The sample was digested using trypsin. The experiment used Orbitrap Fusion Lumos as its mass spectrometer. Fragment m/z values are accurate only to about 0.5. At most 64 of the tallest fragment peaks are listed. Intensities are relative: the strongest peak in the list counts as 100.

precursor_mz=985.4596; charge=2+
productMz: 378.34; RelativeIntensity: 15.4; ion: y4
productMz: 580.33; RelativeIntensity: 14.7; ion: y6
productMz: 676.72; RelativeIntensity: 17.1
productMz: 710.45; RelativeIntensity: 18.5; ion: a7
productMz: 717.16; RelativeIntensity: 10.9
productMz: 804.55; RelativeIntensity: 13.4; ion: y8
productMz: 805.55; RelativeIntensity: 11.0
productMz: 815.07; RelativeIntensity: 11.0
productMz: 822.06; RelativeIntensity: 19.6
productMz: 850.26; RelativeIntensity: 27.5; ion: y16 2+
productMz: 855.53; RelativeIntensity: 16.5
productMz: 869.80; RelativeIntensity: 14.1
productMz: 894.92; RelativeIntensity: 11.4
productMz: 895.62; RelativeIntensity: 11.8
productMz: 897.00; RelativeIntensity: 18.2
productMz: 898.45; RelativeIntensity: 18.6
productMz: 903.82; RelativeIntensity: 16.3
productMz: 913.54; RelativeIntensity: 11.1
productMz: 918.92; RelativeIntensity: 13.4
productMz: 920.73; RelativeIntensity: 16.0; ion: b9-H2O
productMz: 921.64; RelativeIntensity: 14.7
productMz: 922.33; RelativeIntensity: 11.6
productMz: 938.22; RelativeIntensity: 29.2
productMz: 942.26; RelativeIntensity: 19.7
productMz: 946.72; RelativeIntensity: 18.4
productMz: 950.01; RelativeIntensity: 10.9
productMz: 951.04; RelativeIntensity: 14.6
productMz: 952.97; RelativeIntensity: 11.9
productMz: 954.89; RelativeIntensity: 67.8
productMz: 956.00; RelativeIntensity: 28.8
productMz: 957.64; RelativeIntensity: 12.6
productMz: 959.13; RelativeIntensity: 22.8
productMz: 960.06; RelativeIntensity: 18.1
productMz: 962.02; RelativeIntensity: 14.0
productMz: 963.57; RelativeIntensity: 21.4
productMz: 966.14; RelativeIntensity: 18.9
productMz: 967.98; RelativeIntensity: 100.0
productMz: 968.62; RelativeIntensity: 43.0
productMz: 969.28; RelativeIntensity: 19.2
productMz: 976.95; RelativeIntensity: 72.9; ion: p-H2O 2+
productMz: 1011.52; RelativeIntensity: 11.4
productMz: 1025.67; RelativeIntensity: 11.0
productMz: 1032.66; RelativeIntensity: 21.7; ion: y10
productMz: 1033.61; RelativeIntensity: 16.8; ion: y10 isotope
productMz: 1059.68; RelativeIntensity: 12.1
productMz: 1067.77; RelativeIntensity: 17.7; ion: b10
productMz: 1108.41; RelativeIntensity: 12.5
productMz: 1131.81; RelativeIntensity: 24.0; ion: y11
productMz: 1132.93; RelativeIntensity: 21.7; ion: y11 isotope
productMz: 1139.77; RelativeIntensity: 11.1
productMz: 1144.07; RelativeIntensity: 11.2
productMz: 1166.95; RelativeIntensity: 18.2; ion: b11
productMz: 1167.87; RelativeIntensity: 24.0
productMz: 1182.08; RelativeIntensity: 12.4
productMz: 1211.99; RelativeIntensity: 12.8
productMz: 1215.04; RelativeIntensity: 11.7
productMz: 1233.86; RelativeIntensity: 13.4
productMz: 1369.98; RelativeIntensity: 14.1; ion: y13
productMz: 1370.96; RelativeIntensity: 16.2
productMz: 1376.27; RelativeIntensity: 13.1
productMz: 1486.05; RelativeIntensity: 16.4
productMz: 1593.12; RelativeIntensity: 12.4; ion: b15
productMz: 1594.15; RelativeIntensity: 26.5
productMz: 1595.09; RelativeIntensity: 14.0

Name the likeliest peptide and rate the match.
ASLVDDHTVEVSHSDGSSK [high]

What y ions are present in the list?
y4, y6, y8, y10, y11, y13 and y16.

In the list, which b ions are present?
b10, b11 and b15.

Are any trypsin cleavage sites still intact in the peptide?
Count: 0.

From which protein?
Glutathione reductase (SELMODRAFT_86559, D8R7L5), residues 136 to 154; it is shared, with other genes numbering 1.